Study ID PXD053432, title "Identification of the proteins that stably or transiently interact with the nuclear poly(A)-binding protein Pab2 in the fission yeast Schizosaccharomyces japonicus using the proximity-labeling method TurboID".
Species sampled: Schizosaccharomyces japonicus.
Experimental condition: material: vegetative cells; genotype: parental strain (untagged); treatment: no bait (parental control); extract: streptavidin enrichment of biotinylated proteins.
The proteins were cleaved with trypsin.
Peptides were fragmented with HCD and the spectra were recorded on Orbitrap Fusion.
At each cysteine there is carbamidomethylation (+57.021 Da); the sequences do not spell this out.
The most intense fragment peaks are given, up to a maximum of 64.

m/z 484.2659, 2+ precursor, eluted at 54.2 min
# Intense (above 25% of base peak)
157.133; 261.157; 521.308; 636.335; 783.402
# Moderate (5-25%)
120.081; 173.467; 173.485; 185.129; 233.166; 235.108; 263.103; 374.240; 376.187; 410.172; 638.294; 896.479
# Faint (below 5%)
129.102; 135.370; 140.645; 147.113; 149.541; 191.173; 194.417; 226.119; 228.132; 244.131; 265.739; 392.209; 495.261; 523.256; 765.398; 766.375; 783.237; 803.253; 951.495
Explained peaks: 147.113 [y1], 261.157 [y2], 374.240 [y3], 521.308 [y4], 636.335 [y5], 783.402 [y6], 392.209 [y6++], 185.129 [b2], 129.102 [y1-H2O], 244.131 [y2-NH3], 765.398 [y6-H2O], 766.375 [y6-NH3], 157.133 [a2], 235.108 [internal-FD-CO], 263.103 [internal-FD], 376.187 [internal-LFD], 410.172 [internal-FDF], 523.256 [internal-LFDF], 120.081 [immonium F]
Candidates, best first:
  ALFDFLNK - secure, 99%
Calculated mass: 966.5175 Da; Precursor mass error: -0.2 ppm; Bonds covered: 6 of 7; From protein: Translation elongation factor EF-1 gamma subunit (SJAG_02017, B6JZH7); Protein's organism: Schizosaccharomyces japonicus; Neutral mass: 966.517 Da; Specificity: one end was not made by the enzyme; Order taken from the database: A1-L2